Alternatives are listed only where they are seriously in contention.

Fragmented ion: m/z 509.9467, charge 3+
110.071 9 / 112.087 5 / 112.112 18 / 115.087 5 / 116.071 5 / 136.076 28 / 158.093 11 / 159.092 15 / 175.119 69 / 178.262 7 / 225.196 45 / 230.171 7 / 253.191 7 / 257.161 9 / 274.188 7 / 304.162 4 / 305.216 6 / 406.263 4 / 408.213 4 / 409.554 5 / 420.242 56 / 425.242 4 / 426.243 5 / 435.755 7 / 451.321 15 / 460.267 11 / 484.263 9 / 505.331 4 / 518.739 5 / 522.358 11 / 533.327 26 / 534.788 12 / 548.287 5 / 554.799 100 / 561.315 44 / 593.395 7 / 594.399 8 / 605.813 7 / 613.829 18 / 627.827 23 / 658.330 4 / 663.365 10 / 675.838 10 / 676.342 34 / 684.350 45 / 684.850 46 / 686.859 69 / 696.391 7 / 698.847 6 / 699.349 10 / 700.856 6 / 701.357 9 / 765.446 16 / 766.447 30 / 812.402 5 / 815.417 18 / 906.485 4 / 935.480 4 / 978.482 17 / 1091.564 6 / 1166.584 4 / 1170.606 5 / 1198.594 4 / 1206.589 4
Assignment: [TMTpro]-DLYRDTWVR [99%]
PTMs: a TMTpro tag on the N-terminus
Chemical formula: C63[13C]7H107N17[15N]2O19
Theoretical neutral mass: 1526.8166 Da
Error: +1.1 ppm
Bonds covered: 8 of 8
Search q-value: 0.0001
Source protein: Mitochondrial fission process protein 1 (Mtfp1, Q9CRB8)
Location: 12-20
Organism: Mus musculus
Annotated peaks:
y1 +R	175.119
y2 +V	274.188
y3 +W	460.267
y4 +T	561.315
y5 +D	676.342
y8++ +LYR	554.799
b1 +[TMTpro]-D	420.242
b2 +L	533.327
b3 +Y	696.391
b5++ +RD	484.263
b6++ +T	534.788
b7++ +W	627.827
y1-NH3	158.093
y2-NH3	257.161
y5-H2O	658.330
y6-NH3	815.417
y6-NH3++	408.213
y7-NH3	978.482
y8-NH3	1091.564
a2	505.331
int LYRD	548.287
R-NH3 immonium	112.087
Y immonium	136.076
W immonium	159.092
whole tag	305.216

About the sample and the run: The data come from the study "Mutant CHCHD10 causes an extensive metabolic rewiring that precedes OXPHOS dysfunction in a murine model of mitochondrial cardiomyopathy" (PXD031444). The origin of the sample is Mus musculus. The peptides come from proteins digested with trypsin. Note that the data were acquired on Orbitrap Fusion Lumos with HCD fragmentation.